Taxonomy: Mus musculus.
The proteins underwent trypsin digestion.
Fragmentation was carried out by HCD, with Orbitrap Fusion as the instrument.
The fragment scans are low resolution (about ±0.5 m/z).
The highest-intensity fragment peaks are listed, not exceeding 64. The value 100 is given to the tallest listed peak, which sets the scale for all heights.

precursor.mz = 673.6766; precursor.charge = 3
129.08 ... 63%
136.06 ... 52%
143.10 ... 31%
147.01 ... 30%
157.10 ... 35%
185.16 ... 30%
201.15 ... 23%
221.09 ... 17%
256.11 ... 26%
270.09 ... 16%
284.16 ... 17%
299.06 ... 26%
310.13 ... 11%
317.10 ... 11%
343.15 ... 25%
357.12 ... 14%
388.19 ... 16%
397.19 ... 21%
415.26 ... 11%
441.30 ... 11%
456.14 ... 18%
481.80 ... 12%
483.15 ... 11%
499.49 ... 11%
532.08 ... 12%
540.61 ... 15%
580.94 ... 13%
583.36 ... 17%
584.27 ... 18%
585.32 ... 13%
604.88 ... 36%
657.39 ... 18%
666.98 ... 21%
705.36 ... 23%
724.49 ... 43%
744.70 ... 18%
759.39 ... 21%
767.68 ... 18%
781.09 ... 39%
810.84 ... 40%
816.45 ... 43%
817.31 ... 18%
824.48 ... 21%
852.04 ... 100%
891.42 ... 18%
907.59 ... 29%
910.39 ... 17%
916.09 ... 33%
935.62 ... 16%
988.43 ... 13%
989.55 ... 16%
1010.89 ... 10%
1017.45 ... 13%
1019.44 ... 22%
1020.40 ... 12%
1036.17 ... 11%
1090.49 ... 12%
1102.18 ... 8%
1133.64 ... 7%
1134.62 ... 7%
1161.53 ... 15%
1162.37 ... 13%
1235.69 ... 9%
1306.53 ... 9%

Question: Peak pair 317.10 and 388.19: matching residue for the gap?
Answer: The gap is 71.09, which matches alanine (A), residue mass 71.04.

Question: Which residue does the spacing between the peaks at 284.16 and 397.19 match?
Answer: Spacing 113.03 -> leucine or isoleucine (L/I), residue mass 113.08.

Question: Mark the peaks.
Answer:
- 147.01: y1
- 284.16: y2
- 397.19: y3
- 666.98: y11++
- 724.49: y12++
- 781.09: y13++
- 816.45: y14++
- 852.04: y15++
- 916.09: y16++
- 317.10: b3
- 388.19: b4
- 129.08: y1-H2O
- 299.06: b3-H2O
- 441.30: b5-H2O
- 136.06: immonium Y

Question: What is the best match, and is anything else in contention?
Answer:
1. STQAALDSAYRELTDLHK 99%

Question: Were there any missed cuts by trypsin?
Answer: After R11; 1 in total.

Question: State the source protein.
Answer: TATA element modulatory factor (Tmf1, B9EKI3), residues 653 to 670.